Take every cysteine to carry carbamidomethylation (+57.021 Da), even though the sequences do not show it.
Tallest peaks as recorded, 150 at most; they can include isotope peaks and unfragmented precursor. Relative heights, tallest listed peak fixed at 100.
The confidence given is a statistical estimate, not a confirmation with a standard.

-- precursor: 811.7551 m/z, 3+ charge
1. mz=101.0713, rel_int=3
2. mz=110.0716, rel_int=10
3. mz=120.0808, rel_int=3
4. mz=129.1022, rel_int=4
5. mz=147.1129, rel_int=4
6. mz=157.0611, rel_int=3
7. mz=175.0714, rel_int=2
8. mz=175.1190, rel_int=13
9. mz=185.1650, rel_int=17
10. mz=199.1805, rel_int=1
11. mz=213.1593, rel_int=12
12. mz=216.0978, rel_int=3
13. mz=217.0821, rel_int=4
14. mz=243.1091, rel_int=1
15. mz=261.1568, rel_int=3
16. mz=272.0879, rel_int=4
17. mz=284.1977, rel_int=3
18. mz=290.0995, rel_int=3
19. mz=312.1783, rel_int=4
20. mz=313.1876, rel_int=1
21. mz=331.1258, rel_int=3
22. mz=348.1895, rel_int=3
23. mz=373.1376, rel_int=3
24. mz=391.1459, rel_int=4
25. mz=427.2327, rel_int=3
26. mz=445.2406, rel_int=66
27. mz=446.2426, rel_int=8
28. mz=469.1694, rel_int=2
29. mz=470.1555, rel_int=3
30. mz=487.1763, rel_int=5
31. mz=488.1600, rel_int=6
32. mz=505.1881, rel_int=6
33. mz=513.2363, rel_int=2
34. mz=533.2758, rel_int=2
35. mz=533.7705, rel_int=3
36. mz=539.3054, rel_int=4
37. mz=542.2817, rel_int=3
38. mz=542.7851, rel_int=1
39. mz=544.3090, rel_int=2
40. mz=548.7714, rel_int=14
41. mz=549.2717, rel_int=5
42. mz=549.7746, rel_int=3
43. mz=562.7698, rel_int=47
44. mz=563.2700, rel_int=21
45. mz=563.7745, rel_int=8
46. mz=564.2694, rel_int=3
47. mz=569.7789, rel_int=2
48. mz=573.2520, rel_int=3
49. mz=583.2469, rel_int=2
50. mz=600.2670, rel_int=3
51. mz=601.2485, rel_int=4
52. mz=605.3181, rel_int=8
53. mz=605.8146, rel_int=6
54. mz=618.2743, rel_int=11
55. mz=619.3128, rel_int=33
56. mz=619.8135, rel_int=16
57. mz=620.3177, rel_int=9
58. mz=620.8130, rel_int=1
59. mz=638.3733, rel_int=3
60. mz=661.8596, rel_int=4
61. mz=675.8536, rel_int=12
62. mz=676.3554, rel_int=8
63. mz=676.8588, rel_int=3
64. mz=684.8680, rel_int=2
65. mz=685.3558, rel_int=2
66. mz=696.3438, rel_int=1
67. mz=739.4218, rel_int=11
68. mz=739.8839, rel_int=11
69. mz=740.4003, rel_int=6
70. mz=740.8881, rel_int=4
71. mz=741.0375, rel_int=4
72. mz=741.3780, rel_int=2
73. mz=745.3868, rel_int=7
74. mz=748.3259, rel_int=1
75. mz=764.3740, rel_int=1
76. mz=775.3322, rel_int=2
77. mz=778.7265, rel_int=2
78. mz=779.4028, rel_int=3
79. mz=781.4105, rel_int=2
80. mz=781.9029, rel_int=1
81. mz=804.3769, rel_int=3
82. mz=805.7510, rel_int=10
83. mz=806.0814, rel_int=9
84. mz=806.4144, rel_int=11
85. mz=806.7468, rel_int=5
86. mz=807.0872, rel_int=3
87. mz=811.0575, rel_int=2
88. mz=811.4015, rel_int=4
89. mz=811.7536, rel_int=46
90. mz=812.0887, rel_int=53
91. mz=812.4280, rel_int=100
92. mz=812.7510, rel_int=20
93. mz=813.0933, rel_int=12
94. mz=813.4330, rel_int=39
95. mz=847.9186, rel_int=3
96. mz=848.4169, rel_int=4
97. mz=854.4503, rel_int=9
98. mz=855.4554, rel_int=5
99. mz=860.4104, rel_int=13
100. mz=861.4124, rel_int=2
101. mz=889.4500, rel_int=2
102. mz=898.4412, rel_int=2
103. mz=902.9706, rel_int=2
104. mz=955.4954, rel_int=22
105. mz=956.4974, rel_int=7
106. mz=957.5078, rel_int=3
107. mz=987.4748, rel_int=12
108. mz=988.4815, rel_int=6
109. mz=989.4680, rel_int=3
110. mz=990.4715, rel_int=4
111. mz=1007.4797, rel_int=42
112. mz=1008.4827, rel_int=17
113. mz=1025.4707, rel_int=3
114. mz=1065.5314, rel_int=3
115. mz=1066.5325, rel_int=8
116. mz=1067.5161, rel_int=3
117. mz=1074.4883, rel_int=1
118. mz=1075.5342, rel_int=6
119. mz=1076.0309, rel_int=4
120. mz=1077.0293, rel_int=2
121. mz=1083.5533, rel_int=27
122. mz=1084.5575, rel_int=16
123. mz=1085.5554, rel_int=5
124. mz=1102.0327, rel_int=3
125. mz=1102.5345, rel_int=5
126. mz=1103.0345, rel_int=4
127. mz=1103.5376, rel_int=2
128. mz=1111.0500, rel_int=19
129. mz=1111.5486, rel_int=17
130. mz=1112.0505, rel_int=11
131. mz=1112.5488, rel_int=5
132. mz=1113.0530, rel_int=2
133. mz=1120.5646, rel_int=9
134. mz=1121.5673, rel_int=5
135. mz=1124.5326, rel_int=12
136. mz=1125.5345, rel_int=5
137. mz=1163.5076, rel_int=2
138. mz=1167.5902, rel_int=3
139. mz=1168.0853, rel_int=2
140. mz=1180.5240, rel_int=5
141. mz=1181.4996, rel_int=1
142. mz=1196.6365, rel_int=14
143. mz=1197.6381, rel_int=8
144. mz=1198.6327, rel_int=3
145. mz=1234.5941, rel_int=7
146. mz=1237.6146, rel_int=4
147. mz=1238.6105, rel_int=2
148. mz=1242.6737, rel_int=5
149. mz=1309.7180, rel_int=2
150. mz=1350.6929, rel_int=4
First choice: VLATEDRSDHLIQTDTVNLHR 99%
Modifications: none
Matched intensity: 62%
Cleavages seen: 16 of 20
From protein: Ras-related protein Rab-9A (RAB9A, P51151)
Residues: 172-192
Observed mass: 2432.243 Da
What each peak is:
812.4280 precursor+++ iso2
812.0887 precursor+++ iso1
562.7698 b_10++
811.7536 precursor+++
619.3128 b_11++
1083.5533 y_9
955.4954 y_8
563.2700 b_10++ iso1
1111.0500 y_19++
185.1650 a_2
1111.5486 y_19++ iso1
619.8135 b_11++ iso1
1084.5575 y_9 iso1
1196.6365 y_10
175.1190 y_1
987.4748 b_9
213.1593 b_2
1124.5326 b_10
675.8536 b_12++
739.4218 y_6
806.4144 precursor-H2O+++ iso2
739.8839 b_13++
1112.0505 y_19++ iso2
110.0716 immonium H
805.7510 precursor-H2O+++
620.3177 b_11++ iso2
854.4503 y_7
806.0814 precursor-H2O+++ iso1
676.3554 b_12++ iso1
1197.6381 y_10 iso1
563.7745 b_10++ iso2
1066.5325 y_9-NH3
956.4974 y_8 iso1
1075.5342 y_18++
988.4815 b_9 iso1
1112.5488 y_19++ iso3
806.7468 precursor-H2O+++ iso3
855.4554 y_7 iso1
1125.5345 b_10 iso1
1085.5554 y_9 iso2
1102.5345 y_19-NH3++
1350.6929 b_12
539.3054 y_4
1076.0309 y_18++ iso1
312.1783 y_2
1103.0345 y_19-NH3++ iso1
848.4169 b_15++ iso1
217.0821 internal-TD
741.0375 y_19+++
1237.6146 b_11
847.9186 b_15++
638.3733 y_5
1198.6327 y_10 iso2
676.8588 b_12++ iso2
1167.5902 y_20++
284.1977 b_3
533.7705 y_9-NH3++
101.0713 immonium Q
542.2817 y_9++
957.5078 y_8 iso2
781.4105 y_13++
898.4412 b_16++
1168.0853 y_20++ iso1
533.2758 y_9-H2O++
1103.5376 y_19-NH3++ iso2
1238.6105 b_11 iso1
902.9706 y_15++
1309.7180 y_11
741.3780 y_19+++ iso1
778.7265 y_20+++
542.7851 y_9++ iso1

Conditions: The biological material was derived from Homo sapiens. Sample details: material: cell line; strain: OVISE. The proteins had been digested by trypsin. Fragmented by HCD.